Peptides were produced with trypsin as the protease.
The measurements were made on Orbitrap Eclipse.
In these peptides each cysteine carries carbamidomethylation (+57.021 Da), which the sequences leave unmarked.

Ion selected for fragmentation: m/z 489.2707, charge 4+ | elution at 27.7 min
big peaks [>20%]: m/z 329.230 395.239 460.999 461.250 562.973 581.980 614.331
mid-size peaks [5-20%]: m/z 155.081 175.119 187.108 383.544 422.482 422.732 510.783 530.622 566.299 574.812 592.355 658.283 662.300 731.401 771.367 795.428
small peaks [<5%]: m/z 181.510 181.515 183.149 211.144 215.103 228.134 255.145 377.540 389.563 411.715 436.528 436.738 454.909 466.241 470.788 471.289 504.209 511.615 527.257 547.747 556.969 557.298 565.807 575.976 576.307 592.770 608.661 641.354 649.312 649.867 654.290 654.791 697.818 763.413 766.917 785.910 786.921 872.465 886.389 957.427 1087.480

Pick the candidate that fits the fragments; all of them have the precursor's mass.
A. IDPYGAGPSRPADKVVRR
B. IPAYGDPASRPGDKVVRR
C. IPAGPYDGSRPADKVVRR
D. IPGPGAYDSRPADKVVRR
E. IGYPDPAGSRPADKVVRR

Option D: IPGPGAYDSRPADKVVRR.

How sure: high
Peaks accounted for: 155.08 -> internal PG, 175.12 -> y1, 183.15 -> a2, 211.14 -> b2, 329.23 -> y5^2, 395.24 -> y10^3, 422.48 -> y15^4, 422.73 -> y15^4+i, 436.74 -> y16^4, 461.00 -> y17^4, 461.25 -> y17^4+i, 470.79 -> y8^2, 471.29 -> y8^2+i, 504.21 -> internal PGAYD, 511.62 -> y13^3, 530.62 -> y14^3, 562.97 -> y15^3, 581.98 -> y16^3, 592.36 -> y10^2, 614.33 -> y17^3, 641.35 -> y11-NH3^2, 649.31 -> b13^2, 649.87 -> y11^2, 731.40 -> y12^2, 766.92 -> y13^2, 771.37 -> b8, 786.92 -> y14-NH3^2, 795.43 -> y14^2, 872.47 -> y16^2